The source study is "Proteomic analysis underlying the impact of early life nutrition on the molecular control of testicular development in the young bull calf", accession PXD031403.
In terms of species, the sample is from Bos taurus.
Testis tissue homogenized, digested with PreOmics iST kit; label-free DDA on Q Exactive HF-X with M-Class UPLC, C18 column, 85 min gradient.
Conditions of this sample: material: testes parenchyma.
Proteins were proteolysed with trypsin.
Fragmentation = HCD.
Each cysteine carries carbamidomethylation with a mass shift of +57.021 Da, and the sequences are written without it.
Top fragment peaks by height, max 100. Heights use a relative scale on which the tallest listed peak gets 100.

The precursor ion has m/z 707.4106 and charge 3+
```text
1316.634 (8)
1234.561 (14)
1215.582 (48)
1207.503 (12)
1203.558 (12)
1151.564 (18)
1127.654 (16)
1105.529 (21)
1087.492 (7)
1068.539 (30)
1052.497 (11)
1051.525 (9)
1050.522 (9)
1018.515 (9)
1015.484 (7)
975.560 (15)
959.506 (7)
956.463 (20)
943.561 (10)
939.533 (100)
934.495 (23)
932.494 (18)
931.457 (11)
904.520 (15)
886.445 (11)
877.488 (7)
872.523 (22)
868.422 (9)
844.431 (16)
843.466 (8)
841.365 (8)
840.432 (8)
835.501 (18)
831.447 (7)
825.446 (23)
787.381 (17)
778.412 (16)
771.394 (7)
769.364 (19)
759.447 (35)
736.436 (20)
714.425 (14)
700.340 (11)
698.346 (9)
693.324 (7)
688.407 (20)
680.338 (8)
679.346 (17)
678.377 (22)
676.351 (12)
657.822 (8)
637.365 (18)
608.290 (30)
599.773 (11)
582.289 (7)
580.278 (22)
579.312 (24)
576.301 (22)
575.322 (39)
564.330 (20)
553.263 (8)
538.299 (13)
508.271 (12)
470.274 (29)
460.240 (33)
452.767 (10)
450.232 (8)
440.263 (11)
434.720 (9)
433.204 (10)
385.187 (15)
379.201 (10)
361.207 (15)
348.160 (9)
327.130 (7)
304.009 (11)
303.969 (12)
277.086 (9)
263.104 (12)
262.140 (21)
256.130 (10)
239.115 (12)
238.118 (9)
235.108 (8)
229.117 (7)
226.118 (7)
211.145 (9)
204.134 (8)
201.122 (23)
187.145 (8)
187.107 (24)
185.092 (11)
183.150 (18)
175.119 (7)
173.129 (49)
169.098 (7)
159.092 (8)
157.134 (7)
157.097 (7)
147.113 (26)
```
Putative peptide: TVTHVVVVSAPSALALPVTMK
Match confidence: 99%
PTMs: none; Calculated monoisotopic mass: 2119.2075 Da; Precursor mass error: +1.2 ppm; Matched intensity: 26%; Cleavages seen: 13 of 20; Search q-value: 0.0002; From protein: E74 like ETS transcription factor 2 (ELF2, A0ABI0NTZ4); Order not fixed by the main ion series: T1-V2, T3-V5, S9-A10, P11-S12, P17-V18, T19-M20
Labelled peaks:
147.11	y1
173.13	a2
201.12	b2
238.12	int. SAP-18
256.13	int. SAP
379.20	y3
452.77	b9-18(2+)
538.30	b5
564.33	y11(2+)
575.32	y5
637.37	b6
688.41	y6
736.44	b7
759.45	y7
835.50	b8
872.52	y8
904.52	b9-18
943.56	y9
975.56	b10-18
1127.65	y11
Probable second peptide in the scan: HTFSGVASVESSSGEAFHVGK/3 at m/z 707.34, with y2 204.13, b2 239.12, y4 440.26, b7 700.34, y8 844.43, b9 886.45, y9 931.46, b10 1015.48, y11 1105.53